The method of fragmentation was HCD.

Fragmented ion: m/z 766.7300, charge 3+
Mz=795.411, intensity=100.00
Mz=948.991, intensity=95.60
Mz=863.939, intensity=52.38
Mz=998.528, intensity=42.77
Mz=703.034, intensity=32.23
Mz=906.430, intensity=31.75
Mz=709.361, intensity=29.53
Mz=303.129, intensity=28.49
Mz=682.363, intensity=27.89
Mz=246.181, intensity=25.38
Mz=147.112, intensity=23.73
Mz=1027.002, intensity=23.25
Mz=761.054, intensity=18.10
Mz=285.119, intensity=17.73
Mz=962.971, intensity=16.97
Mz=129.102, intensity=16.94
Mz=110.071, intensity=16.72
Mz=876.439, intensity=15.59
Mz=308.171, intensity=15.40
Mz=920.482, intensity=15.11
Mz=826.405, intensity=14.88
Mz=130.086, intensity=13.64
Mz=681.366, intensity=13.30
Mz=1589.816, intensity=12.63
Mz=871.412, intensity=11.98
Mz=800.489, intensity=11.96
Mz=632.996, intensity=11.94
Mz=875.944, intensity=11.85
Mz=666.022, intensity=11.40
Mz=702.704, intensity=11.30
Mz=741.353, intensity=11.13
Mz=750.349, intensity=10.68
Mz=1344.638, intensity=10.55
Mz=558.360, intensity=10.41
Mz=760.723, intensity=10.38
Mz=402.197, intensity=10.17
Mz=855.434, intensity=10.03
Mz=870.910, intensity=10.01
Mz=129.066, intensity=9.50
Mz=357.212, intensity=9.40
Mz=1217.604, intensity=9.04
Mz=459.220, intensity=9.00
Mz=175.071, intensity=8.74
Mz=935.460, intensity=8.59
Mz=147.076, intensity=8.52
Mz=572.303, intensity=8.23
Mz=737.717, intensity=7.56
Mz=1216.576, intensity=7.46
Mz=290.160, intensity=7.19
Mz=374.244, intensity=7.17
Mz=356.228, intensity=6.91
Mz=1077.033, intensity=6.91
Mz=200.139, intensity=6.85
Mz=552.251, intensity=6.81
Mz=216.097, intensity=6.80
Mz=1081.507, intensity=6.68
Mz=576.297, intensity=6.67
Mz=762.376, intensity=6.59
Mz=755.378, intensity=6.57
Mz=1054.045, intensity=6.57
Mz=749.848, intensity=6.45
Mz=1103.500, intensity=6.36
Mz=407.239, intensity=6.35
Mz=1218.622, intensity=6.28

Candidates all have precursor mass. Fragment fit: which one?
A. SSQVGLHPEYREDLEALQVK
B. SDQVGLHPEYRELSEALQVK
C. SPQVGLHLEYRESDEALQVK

Answer: A, SSQVGLHPEYREDLEALQVK.

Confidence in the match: firm, 99%
Ions assigned: 110.07 Imm-H, 129.10 y1-H2O, 130.09 y1-NH3, 147.08 a2, 147.11 y1, 175.07 b2, 216.10 int(SQ), 246.18 y2, 285.12 b3-H2O, 303.13 b3, 308.17 int(GLH), 356.23 y3-H2O, 357.21 y3-NH3, 402.20 b4, 407.24 int(VGLH), 459.22 b5, 558.36 y5, 572.30 b6, 666.02 y17+++, 681.37 a7, 682.36 y11++, 709.36 b7, 737.72 y19+++, 749.85 b13++, 750.35 b13++ isotope, 760.72 prec-H2O+++, 761.05 prec-NH3+++, 795.41 y13++, 800.49 y7, 855.43 y14-NH3++, 863.94 y14++, 870.91 b15++, 871.41 b15++ isotope, 906.43 b16++, 920.48 y15++, 935.46 b9, 948.99 y16++, 962.97 b17++, 998.53 y17++, 1027.00 b18++, 1054.05 y18-NH3++, 1589.82 y13